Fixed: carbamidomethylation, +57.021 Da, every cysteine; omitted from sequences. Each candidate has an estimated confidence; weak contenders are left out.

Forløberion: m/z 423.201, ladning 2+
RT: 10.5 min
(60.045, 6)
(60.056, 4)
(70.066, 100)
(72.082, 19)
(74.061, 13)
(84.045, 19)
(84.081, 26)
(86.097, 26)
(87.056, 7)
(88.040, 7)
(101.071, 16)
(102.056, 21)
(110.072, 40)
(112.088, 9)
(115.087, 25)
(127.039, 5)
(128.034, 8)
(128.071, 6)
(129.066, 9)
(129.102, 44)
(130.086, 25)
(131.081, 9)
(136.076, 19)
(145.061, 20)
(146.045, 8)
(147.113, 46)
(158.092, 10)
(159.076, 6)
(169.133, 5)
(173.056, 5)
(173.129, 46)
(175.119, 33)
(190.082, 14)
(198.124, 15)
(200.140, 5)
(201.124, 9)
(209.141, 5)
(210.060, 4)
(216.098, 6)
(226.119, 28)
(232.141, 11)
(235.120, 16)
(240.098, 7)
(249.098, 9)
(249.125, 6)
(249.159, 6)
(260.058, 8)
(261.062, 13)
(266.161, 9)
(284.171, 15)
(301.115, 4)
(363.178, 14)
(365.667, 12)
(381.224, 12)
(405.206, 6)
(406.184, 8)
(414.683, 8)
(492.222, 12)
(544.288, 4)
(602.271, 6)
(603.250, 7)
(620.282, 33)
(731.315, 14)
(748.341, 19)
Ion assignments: 175.119 is y1; 232.141 is y2; 363.178 is y3; 492.222 is y4; 620.282 is y5; 748.341 is y6; 226.119 is b2; 158.092 is y1-NH3; 602.271 is y5-H2O; 603.250 is y5-NH3; 731.315 is y6-NH3; 365.667 is y6-H2O++; 198.124 is a2; 414.683 is prec-NH3++; 70.066 is P immonium; 84.045 is E-H2O immonium; 101.071 is Q immonium; 102.056 is E immonium; 112.088 is R-NH3 immonium
Candidate: PQQEMGR - 0.99
Cleavages seen: 6 of 6 | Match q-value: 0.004 | Protein: Rab GDP dissociation inhibitor (gdi-1, Q2V4S2) | Position in protein: 63-69 | Neutral mass: 844.387 Da

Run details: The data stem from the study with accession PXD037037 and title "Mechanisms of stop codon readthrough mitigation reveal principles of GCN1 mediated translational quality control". Organisms in this study: Caenorhabditis elegans and Homo sapiens. Cleavage enzyme: trypsin. Note that the data were acquired on Q Exactive HF with HCD fragmentation.